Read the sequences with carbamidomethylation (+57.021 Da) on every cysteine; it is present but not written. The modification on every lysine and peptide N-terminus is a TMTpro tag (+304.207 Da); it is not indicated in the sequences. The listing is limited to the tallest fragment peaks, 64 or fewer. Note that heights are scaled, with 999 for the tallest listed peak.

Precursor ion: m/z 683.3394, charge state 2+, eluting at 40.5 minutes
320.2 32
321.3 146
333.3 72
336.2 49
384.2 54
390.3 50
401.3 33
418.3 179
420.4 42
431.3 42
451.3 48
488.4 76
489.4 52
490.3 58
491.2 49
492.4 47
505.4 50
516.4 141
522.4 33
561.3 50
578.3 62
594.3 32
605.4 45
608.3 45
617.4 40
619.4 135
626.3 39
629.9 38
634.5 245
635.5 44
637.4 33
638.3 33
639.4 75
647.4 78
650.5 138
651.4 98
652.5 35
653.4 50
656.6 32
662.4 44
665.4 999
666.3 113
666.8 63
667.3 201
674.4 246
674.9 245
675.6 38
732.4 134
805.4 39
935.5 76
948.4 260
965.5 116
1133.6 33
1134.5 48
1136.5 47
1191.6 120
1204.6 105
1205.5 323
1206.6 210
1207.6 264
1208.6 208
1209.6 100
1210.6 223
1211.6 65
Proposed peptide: ISEGNCPER - confident
Precursor error: -2.7 ppm; Matched intensity: 24%; Bonds covered: 6 of 8; Neutral mass: 1364.664 Da; Termini: one end was not made by the enzyme; Residues the ladder does not order: G4-N5, P7-E8
Marked peaks: y3-NH3 (384.2) | a1 (390.3) | y3 (401.3) | b1 (418.3) | y7^2+ (431.3) | b2 (505.4) | y4 (561.3) | b3 (634.5) | b3 M+1 (635.5) | precursor-H2O^2+ (674.4) | y6 (732.4) | b5 (805.4) | y8 (948.4) | b6 (965.5) | b8 (1191.6)

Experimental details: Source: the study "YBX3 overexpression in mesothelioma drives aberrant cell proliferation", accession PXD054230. Derived from Homo sapiens. The sample: material: cultured cells; extract: OOPS interface (RNA-bound proteins); mixed conditions: mesothelioma patient-derived cell lines 7T, 8T, 13T and healthy primary control cells. Proteolysis was carried out with trypsin. Mass spectrometer Orbitrap Fusion Lumos, fragmentation CID. The fragment scans are low resolution (about ±0.5 m/z).